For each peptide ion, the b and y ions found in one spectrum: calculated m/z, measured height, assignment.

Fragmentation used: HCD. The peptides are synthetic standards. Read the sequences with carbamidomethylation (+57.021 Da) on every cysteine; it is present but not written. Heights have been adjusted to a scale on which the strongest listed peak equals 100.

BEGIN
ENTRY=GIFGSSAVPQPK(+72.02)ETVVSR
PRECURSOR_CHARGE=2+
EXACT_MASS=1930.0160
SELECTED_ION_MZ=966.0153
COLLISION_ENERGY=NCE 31
171.11:7% [b2]
175.12:10% [y1]
262.15:7% [y2]
318.18:2% [b3]
361.22:3% [y3]
375.20:4% [b4]
460.29:1% [y4]
462.23:7% [b5]
549.27:5% [b6]
561.34:5% [y5]
606.83:7% [y10++]
620.30:8% [b7]
690.38:1% [y6]
719.37:3% [b8]
816.43:1% [b9]
890.49:2% [y7]
987.55:16% [y8]
1041.54:1% [b11]
1212.66:100% [y10]
1311.73:6% [y11]
1382.76:2% [y12]
1469.80:2% [y13]
1556.83:1% [y14]
1613.85:1% [y15]
END

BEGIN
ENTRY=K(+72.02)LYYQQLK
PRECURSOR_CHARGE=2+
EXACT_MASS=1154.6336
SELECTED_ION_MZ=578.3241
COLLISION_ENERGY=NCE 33
147.11:16% [y1]
260.20:10% [y2]
314.21:25% [b2]
388.26:10% [y3]
477.27:18% [b3]
478.27:5% [y7++]
516.31:17% [y4]
640.33:4% [b4]
679.38:35% [y5]
842.44:100% [y6]
896.45:3% [b6]
955.52:28% [y7]
END

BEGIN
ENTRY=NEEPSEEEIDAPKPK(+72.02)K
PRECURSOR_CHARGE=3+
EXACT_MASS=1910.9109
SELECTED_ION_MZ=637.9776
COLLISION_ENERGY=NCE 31
147.11:100% [y1]
244.09:88% [b2]
335.22:5% [y5++]
347.23:7% [y2]
370.74:6% [y6++]
373.14:44% [b3]
428.25:5% [y7++]
444.28:41% [y3]
470.19:24% [b4]
484.79:17% [y8++]
557.22:14% [b5]
572.38:1% [y4]
613.83:7% [y10++]
669.43:16% [y5]
721.87:17% [y12++]
740.47:22% [y6]
770.40:55% [y13++]
815.31:2% [b7]
834.92:11% [y14++]
968.58:21% [y8]
1097.62:1% [y9]
1226.66:8% [y10]
1243.50:2% [b11]
1355.71:3% [y11]
1442.74:14% [y12]
END

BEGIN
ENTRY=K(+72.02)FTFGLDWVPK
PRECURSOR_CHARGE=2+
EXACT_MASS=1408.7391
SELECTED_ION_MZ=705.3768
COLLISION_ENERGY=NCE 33
147.11:16% [y1]
244.17:100% [y2]
343.23:12% [y3]
348.19:32% [b2]
449.24:38% [b3]
529.31:9% [y4]
534.26:9% [b8++]
596.31:3% [b4]
644.34:6% [y5]
653.33:1% [b5]
757.42:3% [y6]
766.41:1% [b6]
814.45:17% [y7]
881.44:6% [b7]
961.51:13% [y8]
1062.56:34% [y9]
1067.52:2% [b8]
1166.59:2% [b9]
1209.63:9% [y10]
END